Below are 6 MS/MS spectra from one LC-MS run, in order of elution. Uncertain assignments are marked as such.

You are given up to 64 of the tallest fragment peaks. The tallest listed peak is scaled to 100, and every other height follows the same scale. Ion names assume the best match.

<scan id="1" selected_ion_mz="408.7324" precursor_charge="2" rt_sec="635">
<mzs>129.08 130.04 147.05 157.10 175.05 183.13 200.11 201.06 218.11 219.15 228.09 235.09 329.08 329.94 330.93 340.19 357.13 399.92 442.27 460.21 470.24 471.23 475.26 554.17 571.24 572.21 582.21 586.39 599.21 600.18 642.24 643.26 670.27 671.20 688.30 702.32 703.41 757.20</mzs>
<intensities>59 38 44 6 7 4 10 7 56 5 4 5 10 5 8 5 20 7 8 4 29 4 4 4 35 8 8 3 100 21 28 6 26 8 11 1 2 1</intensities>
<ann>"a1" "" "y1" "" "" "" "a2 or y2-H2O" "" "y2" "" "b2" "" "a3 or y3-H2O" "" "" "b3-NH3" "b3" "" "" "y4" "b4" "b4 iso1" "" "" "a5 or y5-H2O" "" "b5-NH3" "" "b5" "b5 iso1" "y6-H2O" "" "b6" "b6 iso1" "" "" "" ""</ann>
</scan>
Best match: RAELEAK
Probability: 90%
Elemental formula: C34H61N11O12
Measured neutral mass: 815.450 Da

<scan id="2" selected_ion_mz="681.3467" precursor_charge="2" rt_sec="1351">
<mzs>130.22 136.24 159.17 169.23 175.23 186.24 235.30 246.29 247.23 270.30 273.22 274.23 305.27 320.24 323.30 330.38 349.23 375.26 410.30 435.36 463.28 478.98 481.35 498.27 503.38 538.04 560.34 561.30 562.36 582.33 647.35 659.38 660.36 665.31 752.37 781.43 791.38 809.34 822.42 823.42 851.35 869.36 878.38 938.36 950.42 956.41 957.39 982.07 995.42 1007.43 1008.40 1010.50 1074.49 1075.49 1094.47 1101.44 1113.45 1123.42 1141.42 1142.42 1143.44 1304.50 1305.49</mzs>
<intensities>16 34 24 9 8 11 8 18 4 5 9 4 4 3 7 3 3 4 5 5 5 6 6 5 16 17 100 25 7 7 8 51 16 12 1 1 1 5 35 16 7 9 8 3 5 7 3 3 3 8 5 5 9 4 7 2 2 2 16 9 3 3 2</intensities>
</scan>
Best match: unassigned
Measured neutral mass: 1360.679 Da

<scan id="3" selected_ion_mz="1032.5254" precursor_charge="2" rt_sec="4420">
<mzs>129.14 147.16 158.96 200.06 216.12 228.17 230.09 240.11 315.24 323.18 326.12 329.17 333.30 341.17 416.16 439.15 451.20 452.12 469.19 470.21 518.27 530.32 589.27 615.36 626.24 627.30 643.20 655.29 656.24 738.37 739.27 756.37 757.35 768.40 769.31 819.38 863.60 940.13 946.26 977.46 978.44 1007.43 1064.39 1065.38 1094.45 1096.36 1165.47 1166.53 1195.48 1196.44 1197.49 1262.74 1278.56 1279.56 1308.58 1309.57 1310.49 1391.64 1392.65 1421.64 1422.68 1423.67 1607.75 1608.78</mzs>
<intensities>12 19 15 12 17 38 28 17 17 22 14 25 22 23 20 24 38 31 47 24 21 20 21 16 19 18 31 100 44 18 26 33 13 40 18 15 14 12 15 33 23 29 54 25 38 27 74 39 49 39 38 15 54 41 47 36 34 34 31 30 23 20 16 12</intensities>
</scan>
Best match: unassigned
Measured neutral mass: 2063.036 Da

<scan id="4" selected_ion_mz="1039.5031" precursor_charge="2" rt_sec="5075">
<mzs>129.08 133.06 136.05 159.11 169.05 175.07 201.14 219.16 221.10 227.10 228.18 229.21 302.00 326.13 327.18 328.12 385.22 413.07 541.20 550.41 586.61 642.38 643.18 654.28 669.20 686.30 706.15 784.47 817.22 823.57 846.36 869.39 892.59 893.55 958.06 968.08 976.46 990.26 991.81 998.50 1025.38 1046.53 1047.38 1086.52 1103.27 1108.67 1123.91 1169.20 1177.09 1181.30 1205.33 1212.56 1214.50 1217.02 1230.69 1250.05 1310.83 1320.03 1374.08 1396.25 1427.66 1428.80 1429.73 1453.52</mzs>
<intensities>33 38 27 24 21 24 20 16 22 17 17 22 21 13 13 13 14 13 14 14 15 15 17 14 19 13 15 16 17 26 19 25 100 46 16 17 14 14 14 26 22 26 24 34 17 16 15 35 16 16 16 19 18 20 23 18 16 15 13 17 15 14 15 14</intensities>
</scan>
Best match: unidentified
Measured neutral mass: 2076.992 Da

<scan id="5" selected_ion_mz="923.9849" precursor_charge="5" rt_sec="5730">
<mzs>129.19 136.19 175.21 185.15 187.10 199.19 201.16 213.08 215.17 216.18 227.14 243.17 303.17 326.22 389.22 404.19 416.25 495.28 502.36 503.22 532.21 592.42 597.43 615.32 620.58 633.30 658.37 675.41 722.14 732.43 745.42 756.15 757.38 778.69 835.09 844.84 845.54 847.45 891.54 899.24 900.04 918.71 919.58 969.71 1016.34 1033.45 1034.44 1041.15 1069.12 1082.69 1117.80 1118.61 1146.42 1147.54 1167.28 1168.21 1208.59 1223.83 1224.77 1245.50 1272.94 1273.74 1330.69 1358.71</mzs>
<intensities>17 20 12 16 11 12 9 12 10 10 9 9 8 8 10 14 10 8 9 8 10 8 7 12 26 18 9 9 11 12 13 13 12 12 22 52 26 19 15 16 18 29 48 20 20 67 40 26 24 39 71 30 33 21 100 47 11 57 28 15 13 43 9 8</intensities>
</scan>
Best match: unidentified
Measured neutral mass: 4614.888 Da

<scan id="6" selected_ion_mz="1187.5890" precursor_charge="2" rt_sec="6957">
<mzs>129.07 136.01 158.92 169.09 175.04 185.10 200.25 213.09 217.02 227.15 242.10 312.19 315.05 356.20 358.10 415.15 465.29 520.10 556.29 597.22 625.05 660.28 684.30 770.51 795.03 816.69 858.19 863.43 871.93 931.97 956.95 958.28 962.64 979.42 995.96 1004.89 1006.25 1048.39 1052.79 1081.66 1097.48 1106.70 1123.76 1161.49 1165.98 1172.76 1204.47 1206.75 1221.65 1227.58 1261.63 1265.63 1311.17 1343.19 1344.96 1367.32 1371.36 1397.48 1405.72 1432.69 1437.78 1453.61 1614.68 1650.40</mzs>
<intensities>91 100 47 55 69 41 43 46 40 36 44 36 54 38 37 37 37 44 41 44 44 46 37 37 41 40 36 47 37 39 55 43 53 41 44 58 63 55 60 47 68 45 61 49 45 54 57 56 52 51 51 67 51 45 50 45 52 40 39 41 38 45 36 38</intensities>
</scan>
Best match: unknown
Measured neutral mass: 2373.163 Da

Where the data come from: Protease: trypsin. Acquired on Orbitrap Fusion with HCD. MS2 resolution: low (0.5 m/z tolerance).